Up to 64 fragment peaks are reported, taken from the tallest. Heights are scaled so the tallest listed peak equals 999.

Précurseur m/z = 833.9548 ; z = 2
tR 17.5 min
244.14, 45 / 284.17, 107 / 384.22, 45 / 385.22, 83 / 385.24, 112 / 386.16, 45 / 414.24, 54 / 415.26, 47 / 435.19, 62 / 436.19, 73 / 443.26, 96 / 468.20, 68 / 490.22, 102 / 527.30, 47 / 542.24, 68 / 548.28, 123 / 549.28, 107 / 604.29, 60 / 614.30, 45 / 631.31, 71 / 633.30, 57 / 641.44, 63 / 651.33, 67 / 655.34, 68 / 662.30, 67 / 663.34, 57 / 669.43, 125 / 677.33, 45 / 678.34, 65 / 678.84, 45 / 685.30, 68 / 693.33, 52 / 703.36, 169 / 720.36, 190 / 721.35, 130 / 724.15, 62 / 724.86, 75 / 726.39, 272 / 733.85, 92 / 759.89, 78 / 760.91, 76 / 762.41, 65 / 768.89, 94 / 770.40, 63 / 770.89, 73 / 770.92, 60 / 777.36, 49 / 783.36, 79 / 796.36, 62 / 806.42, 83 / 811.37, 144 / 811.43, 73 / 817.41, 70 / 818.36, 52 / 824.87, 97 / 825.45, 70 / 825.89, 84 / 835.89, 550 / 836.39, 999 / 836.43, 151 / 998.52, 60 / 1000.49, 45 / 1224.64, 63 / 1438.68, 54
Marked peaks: 284.17 is y2; 443.26 is b4; 655.34 is y5; 669.43 is b6; 726.39 is y12^2; 760.91 is b13^2; 825.45 is p-17^2; 1224.64 is y10
Candidate: SKNIILTNQEIEHK
Estimated confidence: good, 90%
Molecular formula: C72H123N21O24
Monoisotopic mass: 1665.9050 Da
Precursor mass error: -6.0 ppm
Backbone bonds with an ion: 6 of 13
Neutral mass: 1665.895 Da

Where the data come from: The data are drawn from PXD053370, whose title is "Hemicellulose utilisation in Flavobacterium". The sample analysed here came from Flavobacterium sp. F52. Recorded for this sample: strain: DSM2064 (UW101); material: whole cells; medium: minimal A medium with glucose. Protein cleavage by trypsin. These spectra were measured on Orbitrap Fusion.